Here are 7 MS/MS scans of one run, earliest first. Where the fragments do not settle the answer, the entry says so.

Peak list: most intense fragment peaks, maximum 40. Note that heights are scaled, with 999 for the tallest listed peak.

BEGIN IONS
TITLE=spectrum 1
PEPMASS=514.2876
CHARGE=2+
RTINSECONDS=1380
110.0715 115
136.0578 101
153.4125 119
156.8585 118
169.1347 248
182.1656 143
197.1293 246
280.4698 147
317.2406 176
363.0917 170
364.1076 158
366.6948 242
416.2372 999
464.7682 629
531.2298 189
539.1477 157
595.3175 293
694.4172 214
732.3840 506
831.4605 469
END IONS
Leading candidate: PVVHGSIYR, 80% / something unlisted, 20%
Neutral mass: 1026.561 Da
Fragment assignments:
595.3175	y5
732.3840	y6
366.6948	y6 2+
831.4605	y7
197.1293	b2
169.1347	a2
110.0715	Imm-H

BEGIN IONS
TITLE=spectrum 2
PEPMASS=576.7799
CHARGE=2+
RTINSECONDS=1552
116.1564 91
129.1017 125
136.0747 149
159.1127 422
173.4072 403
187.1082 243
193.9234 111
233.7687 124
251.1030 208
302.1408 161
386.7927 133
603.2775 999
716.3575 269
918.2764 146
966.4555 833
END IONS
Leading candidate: SVSYLPSEDR, 80% / something unlisted, 20%
Neutral mass: 1151.545 Da
Fragment assignments:
603.2775	y5
302.1408	y5 2+
716.3575	y6
966.4555	y8
187.1082	b2
159.1127	a2
251.1030	internal SY
136.0747	Imm-Y

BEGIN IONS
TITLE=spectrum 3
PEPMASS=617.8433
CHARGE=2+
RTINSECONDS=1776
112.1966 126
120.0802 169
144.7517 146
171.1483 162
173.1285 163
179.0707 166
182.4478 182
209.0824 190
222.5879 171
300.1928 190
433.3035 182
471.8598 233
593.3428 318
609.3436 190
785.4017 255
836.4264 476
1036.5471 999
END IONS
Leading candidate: VVTVNEYLAAR, 85% / something unlisted, 15%
Modified residues: none
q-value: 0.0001
Neutral mass: 1233.672 Da
Fragment assignments:
593.3428	y5
836.4264	y7
1036.5471	y9
300.1928	b3
171.1483	a2

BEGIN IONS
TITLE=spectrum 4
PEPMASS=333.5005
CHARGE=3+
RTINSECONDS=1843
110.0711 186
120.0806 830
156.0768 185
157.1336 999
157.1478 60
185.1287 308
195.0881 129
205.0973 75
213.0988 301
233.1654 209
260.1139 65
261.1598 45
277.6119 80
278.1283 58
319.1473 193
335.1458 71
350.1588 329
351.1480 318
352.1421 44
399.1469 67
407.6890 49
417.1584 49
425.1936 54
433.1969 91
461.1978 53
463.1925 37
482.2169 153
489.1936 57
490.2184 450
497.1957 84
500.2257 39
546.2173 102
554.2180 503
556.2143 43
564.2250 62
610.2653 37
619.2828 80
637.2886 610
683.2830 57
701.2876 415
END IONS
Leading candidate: IALFGM(ox)HGH, 99%
Modified residues: oxidation on M6
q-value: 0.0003
Neutral mass: 997.480 Da
Fragment assignments:
156.0768	y1
213.0988	y2
350.1588	y3
497.1957	y4
554.2180	y5
277.6119	y5 2+
701.2876	y6
351.1480	y6 2+
407.6890	y7 2+
185.1287	b2
195.0881	y2-H2O
433.1969	y4-CH4SO
490.2184	y5-CH4SO
637.2886	y6-CH4SO
319.1473	y6-CH4SO 2+
157.1336	a2
205.0973	internal FG
233.1654	internal LF-CO
261.1598	internal LF
399.1469	internal GM(ox)HG
489.1936	internal FGM(ox)H
110.0711	Imm-H
120.0806	Imm-F

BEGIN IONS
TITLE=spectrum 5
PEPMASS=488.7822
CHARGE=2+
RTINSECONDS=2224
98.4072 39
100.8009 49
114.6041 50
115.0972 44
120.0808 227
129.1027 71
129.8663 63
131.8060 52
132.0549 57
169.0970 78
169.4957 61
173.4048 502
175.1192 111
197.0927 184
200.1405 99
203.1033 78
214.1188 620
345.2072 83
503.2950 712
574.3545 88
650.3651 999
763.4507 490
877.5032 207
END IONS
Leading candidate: VNIFGGITR, 99%
Modified residues: none
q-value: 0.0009
Neutral mass: 975.550 Da
Fragment assignments:
175.1192	y1
503.2950	y5
650.3651	y6
763.4507	y7
877.5032	y8
214.1188	b2
197.0927	b2-NH3
120.0808	Imm-F

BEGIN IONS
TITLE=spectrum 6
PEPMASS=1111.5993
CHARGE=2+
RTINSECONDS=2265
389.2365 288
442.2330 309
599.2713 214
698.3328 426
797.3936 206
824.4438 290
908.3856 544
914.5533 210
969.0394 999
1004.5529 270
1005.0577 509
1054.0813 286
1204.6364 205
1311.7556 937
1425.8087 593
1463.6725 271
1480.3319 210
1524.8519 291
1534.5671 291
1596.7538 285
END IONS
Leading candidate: DVAPSEVVNPGDKIEALVLQ(deam)K, 85% / something unlisted, 15%
Modified residues: deamidation on Q20
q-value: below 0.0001
Neutral mass: 2221.184 Da
Fragment assignments:
389.2365	y3
914.5533	y8
1311.7556	y12
1425.8087	y13
1524.8519	y14
969.0394	y18 2+
1004.5529	y19 2+
1054.0813	y20 2+
599.2713	b6
698.3328	b7
797.3936	b8
1005.0577	y19 2+ 13C

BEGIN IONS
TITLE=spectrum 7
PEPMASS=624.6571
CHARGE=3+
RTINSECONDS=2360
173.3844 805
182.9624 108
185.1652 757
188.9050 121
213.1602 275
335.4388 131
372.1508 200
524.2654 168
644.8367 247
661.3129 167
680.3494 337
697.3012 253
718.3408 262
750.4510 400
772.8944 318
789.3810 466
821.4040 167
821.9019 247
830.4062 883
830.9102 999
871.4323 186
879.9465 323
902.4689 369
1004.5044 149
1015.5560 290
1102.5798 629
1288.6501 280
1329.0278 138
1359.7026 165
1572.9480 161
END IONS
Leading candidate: IVN(deam)GQAWSLIAGHWYR, 90%
Modified residues: deamidation on N3
Neutral mass: 1870.949 Da
Fragment assignments:
524.2654	y3
661.3129	y4
718.3408	y5
789.3810	y6
902.4689	y7
1015.5560	y8
1102.5798	y9
1288.6501	y10
644.8367	y10 2+
1359.7026	y11
680.3494	y11 2+
772.8944	y13 2+
830.4062	y14 2+
879.9465	y15 2+
213.1602	b2
821.4040	y14-H2O 2+
821.9019	y14-NH3 2+
871.4323	y15-NH3 2+
185.1652	a2
372.1508	internal N(deam)GQA
830.9102	y14 2+ 13C

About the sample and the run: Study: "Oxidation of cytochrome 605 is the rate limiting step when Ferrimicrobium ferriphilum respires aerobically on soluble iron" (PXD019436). Source species: Ferrimicrobium acidiphilum DSM 19497. Sample conditions: strain: DSM 19497; material: cells. The proteins underwent trypsin digestion. Fragmentation: HCD; instrument: Orbitrap Fusion.